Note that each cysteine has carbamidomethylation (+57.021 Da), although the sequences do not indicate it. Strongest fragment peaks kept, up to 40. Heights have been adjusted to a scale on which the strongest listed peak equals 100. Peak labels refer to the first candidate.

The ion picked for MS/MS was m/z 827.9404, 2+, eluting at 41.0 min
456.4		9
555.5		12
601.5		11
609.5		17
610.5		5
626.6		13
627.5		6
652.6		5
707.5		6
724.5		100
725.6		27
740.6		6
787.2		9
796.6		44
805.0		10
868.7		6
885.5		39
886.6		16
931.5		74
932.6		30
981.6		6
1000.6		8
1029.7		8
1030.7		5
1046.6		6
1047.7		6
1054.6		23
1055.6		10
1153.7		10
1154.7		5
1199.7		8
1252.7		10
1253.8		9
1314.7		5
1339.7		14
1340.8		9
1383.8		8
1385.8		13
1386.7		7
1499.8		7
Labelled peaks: 601.5 [y5], 931.5 [y9], 1046.6 [y10 +D], 1385.8 [y13 +PIE], 609.5 [b5], 724.5 [b6 +D], 868.7 [b8 +GS], 1054.6 [b10 +GE], 1153.7 [b11 +V], 1252.7 [b12 +V], 1029.7 [y10-NH3], 707.5 [b6-NH3], 610.5 [b5 13C], 725.6 [b6 13C], 932.6 [y9 13C], 1030.7 [y10-NH3 13C], 1055.6 [b10 13C], 1154.7 [b11 13C], 1253.8 [b12 13C], 1386.7 [y13 13C]
Suggested sequence: RIPIEDGSGEVVLS[+27.9949]R [0.85]
Mass error: -1.4 ppm
Share of listed intensity explained: 61%
Backbone bonds with an ion: 7 of 14
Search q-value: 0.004
Taxon: Homo sapiens
Stretches of unproven order: R1-I2, P3-E5, G7-S8, G9-E10, L13-R15

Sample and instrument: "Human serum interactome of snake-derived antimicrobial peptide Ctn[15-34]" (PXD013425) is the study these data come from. Biological source: Homo sapiens. The proteins underwent trypsin digestion. Precursors were fragmented using CID; instrument: LTQ Orbitrap Velos. Fragment m/z values are accurate only to about 0.5.